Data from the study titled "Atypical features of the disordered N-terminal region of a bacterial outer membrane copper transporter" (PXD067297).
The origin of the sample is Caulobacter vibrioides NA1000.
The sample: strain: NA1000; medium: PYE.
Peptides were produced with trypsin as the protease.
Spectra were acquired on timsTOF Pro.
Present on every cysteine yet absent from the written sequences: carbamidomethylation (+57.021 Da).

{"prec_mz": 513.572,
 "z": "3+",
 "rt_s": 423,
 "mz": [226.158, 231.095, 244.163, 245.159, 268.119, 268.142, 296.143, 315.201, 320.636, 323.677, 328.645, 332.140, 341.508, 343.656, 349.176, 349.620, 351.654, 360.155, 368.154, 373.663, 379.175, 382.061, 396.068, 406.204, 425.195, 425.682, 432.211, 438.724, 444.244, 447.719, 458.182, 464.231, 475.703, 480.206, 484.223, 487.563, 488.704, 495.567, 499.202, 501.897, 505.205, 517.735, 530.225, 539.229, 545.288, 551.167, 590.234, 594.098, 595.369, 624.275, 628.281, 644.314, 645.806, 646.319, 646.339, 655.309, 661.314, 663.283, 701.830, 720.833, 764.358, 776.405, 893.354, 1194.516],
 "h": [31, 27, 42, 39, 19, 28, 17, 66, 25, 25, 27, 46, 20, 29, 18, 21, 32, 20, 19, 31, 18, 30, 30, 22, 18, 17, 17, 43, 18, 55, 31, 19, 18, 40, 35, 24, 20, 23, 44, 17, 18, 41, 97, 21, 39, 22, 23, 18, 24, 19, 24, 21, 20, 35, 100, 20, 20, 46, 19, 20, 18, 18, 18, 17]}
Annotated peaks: 244.163: y2, 315.201: y3, 444.244: y4, 545.288: y5, 646.339: y6, 323.677: y6++, 438.724: y8++, 231.095: b2, 368.154: b3, 505.205: b4, 663.283: b6, 332.140: b6++, 893.354: b8, 645.806: y12-H2O++, 373.663: b7-H2O++, 488.704: b9-H2O++, 539.229: b10-H2O++
Peptide candidates:
1) TEHHGTTETTEAPK [almost certain, 99%]
PTMs: none | Molecular formula: C63H99N19O26 | Cleavages seen: 9 of 13 | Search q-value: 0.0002 | Protein: ATP synthase subunit b (atpF, A0A0H3C3F7) | Position in protein: 3-16 | Specificity: one end was not made by the enzyme | Order not fixed by the main ion series: T1-E2, G5-T6, T7-E8, P13-K14